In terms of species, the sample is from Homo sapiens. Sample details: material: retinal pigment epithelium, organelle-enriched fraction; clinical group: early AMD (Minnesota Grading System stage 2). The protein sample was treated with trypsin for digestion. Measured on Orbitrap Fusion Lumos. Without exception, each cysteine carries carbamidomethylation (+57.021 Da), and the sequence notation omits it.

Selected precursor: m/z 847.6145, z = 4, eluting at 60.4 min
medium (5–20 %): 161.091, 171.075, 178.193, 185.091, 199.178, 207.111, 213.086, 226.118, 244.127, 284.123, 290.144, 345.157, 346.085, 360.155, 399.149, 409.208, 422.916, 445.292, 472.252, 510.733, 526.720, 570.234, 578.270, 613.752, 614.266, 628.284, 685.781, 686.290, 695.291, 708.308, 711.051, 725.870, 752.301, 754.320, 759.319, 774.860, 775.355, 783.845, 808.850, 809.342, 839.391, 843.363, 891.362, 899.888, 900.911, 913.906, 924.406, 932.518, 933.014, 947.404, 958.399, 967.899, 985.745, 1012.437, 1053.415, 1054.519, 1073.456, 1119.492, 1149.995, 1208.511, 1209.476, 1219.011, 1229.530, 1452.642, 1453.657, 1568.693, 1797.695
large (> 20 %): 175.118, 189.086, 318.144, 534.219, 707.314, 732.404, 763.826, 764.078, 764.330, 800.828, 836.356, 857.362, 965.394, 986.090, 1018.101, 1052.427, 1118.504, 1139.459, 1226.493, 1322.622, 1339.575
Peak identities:
- 175.118: y1
- 290.144: y2
- 578.270: y4
- 707.314: y5
- 836.356: y6
- 965.394: y7
- 1052.427: y8
- 526.720: y8 2+
- 1139.459: y9
- 570.234: y9 2+
- 1226.493: y10
- 613.752: y10 2+
- 1339.575: y11
- 1452.642: y12
- 967.899: y16 2+
- 1149.995: y19 2+
- 947.404: y24 3+
- 985.745: y25 3+
- 1018.101: y26 3+
- 763.826: y26 4+
- 189.086: b2
- 1453.657: b13
- 345.157: y5-H2O 2+
- 1209.476: y10-NH3
- 171.075: b2-H2O
- 318.144: b3-H2O
- 1208.511: b11-H2O
- 161.091: a2
- 843.363: parent-NH3 4+
- 185.091: int. PD-CO
- 213.086: int. PD
- 244.127: int. KD
- 284.123: int. PDA
- 346.085: int. DDD
- 360.155: int. FPD
- 399.149: int. PDAD
- 764.078: y26 4+ iso1
- 764.330: y26 4+ iso2
Best hit: TSFPDADAFHHQVHDDDLLSSSEEECKDR
Match confidence: very strong
Close rivals: none close
Modified residues: only the fixed ones | Molecular formula: C141H207N41O55S | Precursor mass error: -2.7 ppm | Matched intensity: 54% | Cleavages seen: 17 of 28 | Protein match: Emerin (EMD, P50402) | Protein positions: 122-150 | Organism: Homo sapiens | Specificity: one end was not made by the enzyme